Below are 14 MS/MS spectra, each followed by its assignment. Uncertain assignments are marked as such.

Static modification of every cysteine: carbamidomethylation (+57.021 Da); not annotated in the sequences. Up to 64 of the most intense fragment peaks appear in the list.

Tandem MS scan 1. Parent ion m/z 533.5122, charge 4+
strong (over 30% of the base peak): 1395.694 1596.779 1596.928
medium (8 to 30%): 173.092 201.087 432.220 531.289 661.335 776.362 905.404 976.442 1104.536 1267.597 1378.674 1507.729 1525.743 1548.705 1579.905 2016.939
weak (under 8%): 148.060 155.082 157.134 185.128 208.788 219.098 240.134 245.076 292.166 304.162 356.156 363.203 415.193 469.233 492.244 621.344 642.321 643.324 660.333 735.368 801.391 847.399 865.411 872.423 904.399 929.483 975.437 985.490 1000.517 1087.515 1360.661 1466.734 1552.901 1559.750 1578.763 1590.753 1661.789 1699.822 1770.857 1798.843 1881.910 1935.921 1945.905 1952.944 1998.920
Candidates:
1. LANARDESKKTANDM[+15.9949]IHAE picked at isotope +1 (fairly confident, 90%)
Monoisotopic mass: 2129.0171 Da | Share of listed intensity explained: 10% | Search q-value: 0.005
Peak annotations: y1 at 148.060; a2 at 157.134; b2 at 185.128; y2-H2O at 201.087; y2 at 219.098; y3 at 356.156; y12 at 1360.661; b15 at 1661.789; y17-CH4SO at 1881.910; y17 at 1945.905; y18-CH4SO at 1952.944; y18-H2O at 1998.920; y18 at 2016.939

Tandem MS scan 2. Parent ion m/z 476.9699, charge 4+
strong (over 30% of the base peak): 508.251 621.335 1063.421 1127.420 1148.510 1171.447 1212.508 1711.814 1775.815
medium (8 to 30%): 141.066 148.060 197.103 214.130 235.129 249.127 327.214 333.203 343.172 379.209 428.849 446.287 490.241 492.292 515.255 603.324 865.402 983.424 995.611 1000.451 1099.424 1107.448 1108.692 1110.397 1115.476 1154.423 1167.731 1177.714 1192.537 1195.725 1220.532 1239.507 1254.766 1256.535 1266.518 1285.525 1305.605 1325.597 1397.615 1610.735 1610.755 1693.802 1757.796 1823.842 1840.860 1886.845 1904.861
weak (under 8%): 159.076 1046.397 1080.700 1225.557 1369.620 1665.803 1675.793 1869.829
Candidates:
1. GERAM[+15.9949]TKDNNLLGRFE and a calcium ion in place of two protons (+37.947 Da), position not fixed by the fragments (tentative, 40%)
2. anything else (tentative, 60%)
Peak annotations: y1 at 148.060; a2 at 159.076; internal LGR at 327.214; b3 at 343.172; b11+++ at 428.849; y4-H2O at 490.241; y4 at 508.251; y5-H2O at 603.324; y5 at 621.335; b10-CH4SO at 1107.448; y9 at 1115.476; b10-NH3 at 1154.423; b10 at 1171.447; b11-CH4SO at 1220.532; y10-H2O at 1225.557; b11-H2O at 1266.518; a12 at 1369.620; b12 at 1397.615; b14 at 1610.735; b15-CH4SO at 1693.802; b15 at 1757.796; prec at 1904.861

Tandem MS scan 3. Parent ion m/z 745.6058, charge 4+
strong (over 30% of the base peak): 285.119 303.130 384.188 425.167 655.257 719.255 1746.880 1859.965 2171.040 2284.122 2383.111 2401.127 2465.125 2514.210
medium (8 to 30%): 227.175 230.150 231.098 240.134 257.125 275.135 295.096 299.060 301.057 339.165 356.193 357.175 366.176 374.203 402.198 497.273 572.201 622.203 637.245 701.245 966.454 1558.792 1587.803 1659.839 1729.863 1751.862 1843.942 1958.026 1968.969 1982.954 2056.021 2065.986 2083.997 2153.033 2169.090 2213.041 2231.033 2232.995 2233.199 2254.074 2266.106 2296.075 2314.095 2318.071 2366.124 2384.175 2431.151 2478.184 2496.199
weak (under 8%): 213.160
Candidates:
1. SGGTVLSTNW[+31.9898]SDVGKRKVEINPPDDM[+15.9949]E (doubtful, 30%)
2. anything else (leaning, 70%)
Peak annotations: y2-CH4SO at 231.098; a4 at 275.135; b4-H2O at 285.119; y2 at 295.096; b4 at 303.130; internal EIN-H2O at 339.165; internal EIN at 357.175; a5 at 374.203; b5-H2O at 384.188; b5 at 402.198; internal PPDD at 425.167; b6-H2O at 497.273; internal PPDDM[+15.9949] at 572.201; y5 at 622.203; y6-CH4SO at 655.257; y6-H2O at 701.245; y6 at 719.255; y19-CH4SO at 2213.041; y20-CH4SO at 2314.095; y21-CH4SO at 2401.127; y21 at 2465.125; y22-CH4SO at 2514.210

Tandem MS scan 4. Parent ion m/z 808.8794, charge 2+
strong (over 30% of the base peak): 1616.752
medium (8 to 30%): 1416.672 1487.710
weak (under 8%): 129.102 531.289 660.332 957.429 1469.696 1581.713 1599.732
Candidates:
1. AEKYKAEDEVQRE and a sodium ion in place of a proton (+21.982 Da), position not fixed by the fragments (tentative, 40%)
2. anything else (tentative, 60%)
Peak annotations: y4 at 531.289; y5 at 660.332; b8 at 957.429; y11 at 1416.672; b12 at 1469.696; prec at 1616.752

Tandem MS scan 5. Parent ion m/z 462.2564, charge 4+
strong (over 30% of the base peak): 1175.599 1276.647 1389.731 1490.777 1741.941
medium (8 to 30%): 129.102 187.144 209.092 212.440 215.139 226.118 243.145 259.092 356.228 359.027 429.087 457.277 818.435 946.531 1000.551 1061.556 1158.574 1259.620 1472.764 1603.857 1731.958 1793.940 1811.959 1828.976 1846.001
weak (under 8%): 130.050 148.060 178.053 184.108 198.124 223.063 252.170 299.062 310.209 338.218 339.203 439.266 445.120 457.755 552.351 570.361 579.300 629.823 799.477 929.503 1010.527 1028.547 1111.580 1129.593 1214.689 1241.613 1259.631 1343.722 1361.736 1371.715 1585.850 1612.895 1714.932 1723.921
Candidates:
1. NKITITNDKGRLSKEE (confident, 99%)
Monoisotopic mass: 1844.9956 Da | Share of listed intensity explained: 67% | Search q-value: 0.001
Peak annotations: y1-H2O at 130.050; y1 at 148.060; internal IT-CO at 187.144; internal IT at 215.139; b2-NH3 at 226.118; b2 at 243.145; y2-H2O at 259.092; b3-H2O at 338.218; b3-NH3 at 339.203; b3 at 356.228; b4-H2O at 439.266; b4 at 457.277; prec-H2O++++ at 457.755; b5-H2O at 552.351; b5 at 570.361; y10-H2O++ at 579.300; y11-H2O++ at 629.823; y7 at 818.435; y8-NH3 at 929.503; y8 at 946.531; y9 at 1061.556; y10-NH3 at 1158.574; y10 at 1175.599; y11-NH3 at 1259.620; y11 at 1276.647; y12-H2O at 1371.715; y12 at 1389.731; y13-H2O at 1472.764; y13 at 1490.777; y14-H2O at 1585.850; y14 at 1603.857; y15-NH3 at 1714.932; y15 at 1731.958; prec at 1846.001

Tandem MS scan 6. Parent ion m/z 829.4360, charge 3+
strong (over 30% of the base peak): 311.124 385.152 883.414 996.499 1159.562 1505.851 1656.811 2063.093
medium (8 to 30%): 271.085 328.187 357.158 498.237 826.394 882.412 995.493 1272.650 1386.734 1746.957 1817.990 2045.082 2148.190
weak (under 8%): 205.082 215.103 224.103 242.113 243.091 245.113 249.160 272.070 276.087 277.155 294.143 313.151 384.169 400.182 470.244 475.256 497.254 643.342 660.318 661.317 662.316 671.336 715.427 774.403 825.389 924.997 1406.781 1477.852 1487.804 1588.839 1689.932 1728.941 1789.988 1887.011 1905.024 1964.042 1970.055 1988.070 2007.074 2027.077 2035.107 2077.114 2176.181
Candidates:
1. VDLYTAKGLFRAAVPSGASTGIYE (tentative, 55%)
2. VDLFTSKGLFRAAVPSGASTGIYE (doubtful, 35%)
Peak annotations, assuming the first: b2 at 215.103; internal PSG-H2O at 224.103; internal PSG at 242.113; y2 at 311.124; internal PSGA at 313.151; b3 at 328.187; internal PSGAS at 400.182; b7-NH3 at 774.403; b13 at 1406.781; a14 at 1477.852; b14 at 1505.851; b16 at 1689.932; b17-H2O at 1728.941; b17 at 1746.957; a18 at 1789.988; b18 at 1817.990; b19-H2O at 1887.011; b19 at 1905.024; b20-H2O at 1988.070; a21 at 2035.107; b21-H2O at 2045.082; b21 at 2063.093; a22 at 2148.190; b22 at 2176.181

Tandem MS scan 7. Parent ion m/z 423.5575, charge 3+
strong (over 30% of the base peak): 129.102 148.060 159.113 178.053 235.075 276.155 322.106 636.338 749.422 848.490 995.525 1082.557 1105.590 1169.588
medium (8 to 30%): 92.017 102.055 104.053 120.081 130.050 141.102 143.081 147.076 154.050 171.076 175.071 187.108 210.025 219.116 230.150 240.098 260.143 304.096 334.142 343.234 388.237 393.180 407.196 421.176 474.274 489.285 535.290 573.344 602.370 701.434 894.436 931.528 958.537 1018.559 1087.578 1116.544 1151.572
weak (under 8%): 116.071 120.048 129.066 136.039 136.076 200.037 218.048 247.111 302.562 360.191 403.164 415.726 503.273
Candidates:
1. VSSM[+15.9949]VLTKMKE (confident, 99%)
Monoisotopic mass: 1267.6516 Da | Share of listed intensity explained: 72% | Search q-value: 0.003
Peak annotations: immonium E at 102.055; immonium M at 104.053; y1-H2O at 130.050; internal SS-CO at 147.076; y1 at 148.060; a2 at 159.113; internal SS at 175.071; b2 at 187.108; internal M[+15.9949]V-CO at 219.116; internal TK at 230.150; internal SM[+15.9949] at 235.075; internal M[+15.9949]V at 247.111; internal KM at 260.143; y2 at 276.155; internal SSM[+15.9949]-H2O at 304.096; internal SSM[+15.9949] at 322.106; internal SM[+15.9949]V at 334.142; internal LTK at 343.234; internal KMK at 388.237; a4 at 393.180; b4-H2O at 403.164; y3 at 407.196; b4 at 421.176; internal LTKM at 474.274; internal TKMK at 489.285; y4 at 535.290; y5 at 636.338; y6 at 749.422; y7 at 848.490; y8-CH4SO at 931.528; y8 at 995.525; y9-CH4SO at 1018.559; y9 at 1082.557; y10-CH4SO at 1105.590; y10-H2O at 1151.572; y10 at 1169.588

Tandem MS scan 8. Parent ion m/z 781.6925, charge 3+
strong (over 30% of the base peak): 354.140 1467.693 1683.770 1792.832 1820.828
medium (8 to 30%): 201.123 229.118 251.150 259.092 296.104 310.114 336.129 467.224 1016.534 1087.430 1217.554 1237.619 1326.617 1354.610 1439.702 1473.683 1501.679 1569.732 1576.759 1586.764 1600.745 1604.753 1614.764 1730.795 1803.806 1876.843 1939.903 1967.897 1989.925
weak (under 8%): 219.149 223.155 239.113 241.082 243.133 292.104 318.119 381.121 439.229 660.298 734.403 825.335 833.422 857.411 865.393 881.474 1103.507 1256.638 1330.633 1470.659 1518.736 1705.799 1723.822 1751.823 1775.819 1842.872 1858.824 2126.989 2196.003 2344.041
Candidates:
1. DTHLGGEDFDNRLVNHFVEE (confident, 99%)
Monoisotopic mass: 2342.0564 Da | Share of listed intensity explained: 59% | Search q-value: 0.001
Peak annotations: internal VE-CO at 201.123; internal HL-CO at 223.155; internal VE at 229.118; internal TH at 239.113; internal HL at 251.150; y2-H2O at 259.092; b3-H2O at 336.129; b3 at 354.140; a4 at 439.229; b4 at 467.224; y5 at 660.298; b8 at 825.335; b10 at 1087.430; y10 at 1256.638; b13 at 1470.659; y12 at 1518.736; b14 at 1569.732; b15 at 1683.770; a16 at 1792.832; b16-NH3 at 1803.806; b16 at 1820.828; y16-H2O at 1858.824; y16 at 1876.843; a17 at 1939.903; b17 at 1967.897; y17 at 1989.925; y18 at 2126.989; b19 at 2196.003

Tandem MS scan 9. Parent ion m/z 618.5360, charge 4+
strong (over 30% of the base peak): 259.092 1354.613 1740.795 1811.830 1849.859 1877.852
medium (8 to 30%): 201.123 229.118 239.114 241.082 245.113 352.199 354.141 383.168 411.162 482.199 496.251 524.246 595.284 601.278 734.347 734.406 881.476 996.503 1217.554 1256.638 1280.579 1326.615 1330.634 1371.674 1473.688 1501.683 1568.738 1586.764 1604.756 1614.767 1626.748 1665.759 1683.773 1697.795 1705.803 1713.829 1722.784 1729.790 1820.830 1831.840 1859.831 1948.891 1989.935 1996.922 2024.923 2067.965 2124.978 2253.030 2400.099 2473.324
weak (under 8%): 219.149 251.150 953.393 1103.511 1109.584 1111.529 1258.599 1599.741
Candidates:
1. AGDTHLGGEDFDNRLVNHFVEE (fairly confident, 90%)
Monoisotopic mass: 2470.1149 Da | Share of listed intensity explained: 24% | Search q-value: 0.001
Peak annotations: y2-H2O at 259.092; internal THL at 352.199; internal DTH at 354.141; internal GDTH at 411.162; b5 at 482.199; b6 at 595.284; b10 at 953.393; y10 at 1256.638; y11 at 1371.674; b16 at 1697.795; b17 at 1811.830; y16-NH3 at 1859.831; b18 at 1948.891; y17 at 1989.935; y21 at 2400.099

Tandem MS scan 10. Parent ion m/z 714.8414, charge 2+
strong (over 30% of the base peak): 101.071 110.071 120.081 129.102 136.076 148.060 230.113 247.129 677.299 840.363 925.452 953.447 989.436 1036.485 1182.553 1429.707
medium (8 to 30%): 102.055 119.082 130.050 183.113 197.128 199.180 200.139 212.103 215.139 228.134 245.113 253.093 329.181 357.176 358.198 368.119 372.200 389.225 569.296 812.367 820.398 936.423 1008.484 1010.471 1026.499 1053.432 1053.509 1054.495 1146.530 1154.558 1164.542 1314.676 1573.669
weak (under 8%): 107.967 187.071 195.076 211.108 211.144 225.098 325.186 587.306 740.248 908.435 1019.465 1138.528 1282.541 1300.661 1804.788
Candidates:
1. NTRW[+3.9949]DYLTQVE (fairly confident, 85%)
2. anything else (doubtful, 15%)
Monoisotopic mass: 1427.6681 Da | Share of listed intensity explained: 49% | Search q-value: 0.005
Peak annotations: immonium Q at 101.071; immonium E at 102.055; y1-H2O at 130.050; immonium Y at 136.076; y1 at 148.060; y2 at 247.129; internal TQV at 329.181; y3-H2O at 357.176; b3 at 372.200; b5 at 677.299; a6 at 812.367; b6 at 840.363; a7 at 925.452; b7-NH3 at 936.423; b7 at 953.447; a8 at 1026.499; b8-H2O at 1036.485; b8 at 1054.495; a9 at 1154.558; b9-H2O at 1164.542; b9 at 1182.553

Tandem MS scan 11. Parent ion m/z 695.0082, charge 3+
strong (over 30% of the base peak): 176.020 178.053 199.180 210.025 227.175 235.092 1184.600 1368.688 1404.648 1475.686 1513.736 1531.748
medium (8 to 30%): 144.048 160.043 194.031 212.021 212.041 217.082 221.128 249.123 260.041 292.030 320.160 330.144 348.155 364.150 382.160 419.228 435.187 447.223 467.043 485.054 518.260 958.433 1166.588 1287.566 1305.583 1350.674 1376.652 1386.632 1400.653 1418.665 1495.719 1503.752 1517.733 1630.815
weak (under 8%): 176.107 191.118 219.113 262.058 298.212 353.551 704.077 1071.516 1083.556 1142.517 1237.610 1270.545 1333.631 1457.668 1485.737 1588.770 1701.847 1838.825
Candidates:
1. IIANDQGNRTTPSYVAFTD (tentative, 50%)
2. ILANDQGNRTTPSYVAFTD (tentative, 50%)
Peak annotations, assuming the first: a2 at 199.180; y2-H2O at 217.082; b2 at 227.175; y2 at 235.092; b3 at 298.212; internal AFT at 320.160; internal PSY-H2O at 330.144; internal PSY at 348.155; y3-H2O at 364.150; y3 at 382.160; internal VAFT at 419.228; y4-H2O at 435.187; internal PSYV at 447.223; internal PSYVA at 518.260; b10 at 1083.556; b11-H2O at 1166.588; b11 at 1184.600; b13-H2O at 1350.674; b13 at 1368.688; a14 at 1503.752; b14-H2O at 1513.736; b14 at 1531.748; b15 at 1630.815; b16 at 1701.847; y17-H2O at 1838.825

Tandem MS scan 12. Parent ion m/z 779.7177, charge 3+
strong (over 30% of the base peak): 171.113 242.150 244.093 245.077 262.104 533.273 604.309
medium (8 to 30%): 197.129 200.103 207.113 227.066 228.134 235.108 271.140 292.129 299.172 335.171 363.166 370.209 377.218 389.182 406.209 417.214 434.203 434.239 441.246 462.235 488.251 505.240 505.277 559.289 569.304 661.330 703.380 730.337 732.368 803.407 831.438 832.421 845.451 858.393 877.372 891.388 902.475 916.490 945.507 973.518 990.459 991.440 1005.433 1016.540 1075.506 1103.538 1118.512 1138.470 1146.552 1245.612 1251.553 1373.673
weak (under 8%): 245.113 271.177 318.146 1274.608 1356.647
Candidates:
1. AVAYGAAVQAAILM[+15.9949]GDKSENVQD (confident, 99%)
Monoisotopic mass: 2336.1318 Da | Share of listed intensity explained: 65% | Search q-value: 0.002
Peak annotations: b2 at 171.113; internal QA at 200.103; internal AY-CO at 207.113; internal VQ at 228.134; internal AY at 235.108; b3 at 242.150; y2-H2O at 244.093; y2-NH3 at 245.077; y2 at 262.104; internal QAA at 271.140; internal AYG at 292.129; internal AVQ at 299.172; internal AYGA at 363.166; internal AAVQ at 370.209; a5 at 434.239; b5 at 462.235; a6 at 505.277; b6 at 533.273; b7 at 604.309; b8 at 703.380; b9 at 831.438; b10 at 902.475; b11 at 973.518; y9 at 991.440; y21-NH3++ at 1075.506; y10 at 1138.470; y11 at 1251.553

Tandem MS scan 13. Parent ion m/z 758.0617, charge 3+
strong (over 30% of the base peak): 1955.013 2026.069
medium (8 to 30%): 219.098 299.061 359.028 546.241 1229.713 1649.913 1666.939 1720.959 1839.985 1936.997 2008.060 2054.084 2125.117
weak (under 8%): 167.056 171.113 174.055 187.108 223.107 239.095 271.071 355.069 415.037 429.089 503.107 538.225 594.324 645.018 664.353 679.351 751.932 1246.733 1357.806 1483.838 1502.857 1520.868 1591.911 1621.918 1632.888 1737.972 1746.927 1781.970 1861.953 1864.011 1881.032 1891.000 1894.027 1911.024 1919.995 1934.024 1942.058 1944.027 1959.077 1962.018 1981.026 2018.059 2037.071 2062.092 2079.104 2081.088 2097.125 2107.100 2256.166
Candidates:
1. LKQRARYLAEKYEW[+3.9949]DVAE (tentative, 40%)
2. anything else (tentative, 60%)
Peak annotations: internal VA at 171.113; y2 at 219.098; b12-H2O++ at 751.932; b10 at 1229.713; b11 at 1357.806; b12-H2O at 1502.857; b12 at 1520.868; a13 at 1621.918; b13-NH3 at 1632.888; b13 at 1649.913; b14 at 1839.985; b15-H2O at 1936.997; b15 at 1955.013; b16-NH3 at 2037.071; b16 at 2054.084; a17 at 2097.125; b17-H2O at 2107.100; b17 at 2125.117

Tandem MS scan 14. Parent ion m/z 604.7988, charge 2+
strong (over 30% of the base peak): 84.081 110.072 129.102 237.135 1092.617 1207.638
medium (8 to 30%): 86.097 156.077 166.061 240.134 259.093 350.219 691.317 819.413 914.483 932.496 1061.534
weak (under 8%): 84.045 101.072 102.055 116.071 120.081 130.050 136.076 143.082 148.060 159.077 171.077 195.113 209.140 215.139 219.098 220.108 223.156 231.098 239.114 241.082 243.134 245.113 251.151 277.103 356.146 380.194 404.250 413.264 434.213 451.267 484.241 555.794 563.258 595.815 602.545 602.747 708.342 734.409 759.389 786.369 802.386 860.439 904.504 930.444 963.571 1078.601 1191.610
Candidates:
1. RSW[+3.9949]EQKLEE (fairly confident, 85%)
2. anything else (doubtful, 15%)
Monoisotopic mass: 1207.5833 Da | Share of listed intensity explained: 32% | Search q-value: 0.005
Peak annotations: immonium E-H2O at 84.045; immonium K-NH3 at 84.081; immonium L/I at 86.097; immonium Q at 101.072; immonium E at 102.055; y1-H2O at 130.050; y1 at 148.060; y2-H2O at 259.093; y2 at 277.103; b3 at 434.213; b4 at 563.258; b5 at 691.317; b6-NH3 at 802.386; b6 at 819.413; a7 at 904.504; b7-H2O at 914.483; b7 at 932.496; b8 at 1061.534

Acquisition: The biological source of the sample is Homo sapiens. Affinity- and ion-exchange-purified Sgk3 was reduced, alkylated with iodoacetamide, digested with GluC in urea/ammonium bicarbonate, and desalted on C18 stagetips. Nano-LC on a C18 column with a 60 min gradient, then data-dependent HCD on a Q Exactive HF or HF-X. The peptides result from digestion with Glu-C. These are deconvoluted peaks, so an ion of higher charge, the precursor included, can appear at its 1+ m/z.